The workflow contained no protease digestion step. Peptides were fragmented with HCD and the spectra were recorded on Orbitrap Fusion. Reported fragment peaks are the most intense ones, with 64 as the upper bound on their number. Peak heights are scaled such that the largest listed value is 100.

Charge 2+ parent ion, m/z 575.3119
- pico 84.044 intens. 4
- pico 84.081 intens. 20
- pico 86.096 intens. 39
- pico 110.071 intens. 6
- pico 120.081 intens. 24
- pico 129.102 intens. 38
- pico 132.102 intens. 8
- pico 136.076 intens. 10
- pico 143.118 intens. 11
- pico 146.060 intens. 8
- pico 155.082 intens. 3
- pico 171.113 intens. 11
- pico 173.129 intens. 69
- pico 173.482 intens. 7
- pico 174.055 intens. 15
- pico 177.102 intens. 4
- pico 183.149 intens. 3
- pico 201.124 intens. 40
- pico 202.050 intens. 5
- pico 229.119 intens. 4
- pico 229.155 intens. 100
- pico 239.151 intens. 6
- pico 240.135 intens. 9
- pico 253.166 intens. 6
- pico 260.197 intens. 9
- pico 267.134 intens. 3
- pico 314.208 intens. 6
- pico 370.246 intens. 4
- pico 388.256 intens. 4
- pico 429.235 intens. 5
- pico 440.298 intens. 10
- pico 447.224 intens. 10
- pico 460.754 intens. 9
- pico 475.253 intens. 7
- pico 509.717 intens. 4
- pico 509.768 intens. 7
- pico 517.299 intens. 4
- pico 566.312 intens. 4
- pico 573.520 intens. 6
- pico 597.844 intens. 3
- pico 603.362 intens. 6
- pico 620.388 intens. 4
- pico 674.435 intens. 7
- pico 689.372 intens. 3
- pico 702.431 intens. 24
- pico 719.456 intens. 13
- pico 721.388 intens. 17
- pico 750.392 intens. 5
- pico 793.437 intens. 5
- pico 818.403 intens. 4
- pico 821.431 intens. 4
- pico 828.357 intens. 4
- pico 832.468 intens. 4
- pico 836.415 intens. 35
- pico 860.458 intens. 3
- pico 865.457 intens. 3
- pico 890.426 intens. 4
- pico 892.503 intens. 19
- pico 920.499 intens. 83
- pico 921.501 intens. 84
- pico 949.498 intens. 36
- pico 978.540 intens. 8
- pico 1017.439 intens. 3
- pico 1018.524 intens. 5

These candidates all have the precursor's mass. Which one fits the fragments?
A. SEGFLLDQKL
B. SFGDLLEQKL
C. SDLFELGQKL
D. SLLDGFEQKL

D fits best. How many b and y ions does each candidate match? 6 for A, 7 for B, 6 for C and 14 for D.

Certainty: 0.99
Marked peaks:
m/z 84.044: E-H2O immonium
m/z 84.081: K-NH3 immonium
m/z 86.096: L/I immonium
m/z 120.081: F immonium
m/z 132.102: y1
m/z 173.129: a2
m/z 201.124: b2
m/z 260.197: y2
m/z 314.208: b3
m/z 370.246: y3-H2O
m/z 388.256: y3
m/z 429.235: b4
m/z 475.253: y8^2
m/z 509.768: b9^2
m/z 517.299: y4
m/z 566.312: p-H2O^2
m/z 721.388: y6
m/z 818.403: y7-H2O
m/z 836.415: y7
m/z 890.426: b8
m/z 949.498: y8
m/z 1018.524: b9